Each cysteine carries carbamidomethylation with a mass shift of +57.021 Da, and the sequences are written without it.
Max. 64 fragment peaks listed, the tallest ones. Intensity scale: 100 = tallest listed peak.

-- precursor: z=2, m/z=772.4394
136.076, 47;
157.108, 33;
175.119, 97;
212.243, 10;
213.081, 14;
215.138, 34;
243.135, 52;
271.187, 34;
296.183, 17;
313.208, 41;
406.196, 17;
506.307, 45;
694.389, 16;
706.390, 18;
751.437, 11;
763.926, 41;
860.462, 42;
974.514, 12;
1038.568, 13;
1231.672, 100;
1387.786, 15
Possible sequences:
#1 RRPVVTEAEFLAR: good
Theoretical neutral mass: 1542.8631 Da
Matched intensity: 62%
Precursor neutral mass: 1542.864 Da
Labelled peaks:
1231.672: y(11)
175.119: y(1)
506.307: y(4)
313.208: b(2)
763.926: precursor-NH3++
157.108: y(1)-H2O
706.390: y(6)
296.183: b(2)-NH3
694.389: y(12)++
1387.786: y(12)
1038.568: b(9)

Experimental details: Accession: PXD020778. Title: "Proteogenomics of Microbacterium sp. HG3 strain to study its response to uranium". The sample comes from Microbacterium sp. Recorded for this sample: strain: HG3. Protease used: trypsin. Acquired on Q Exactive HF.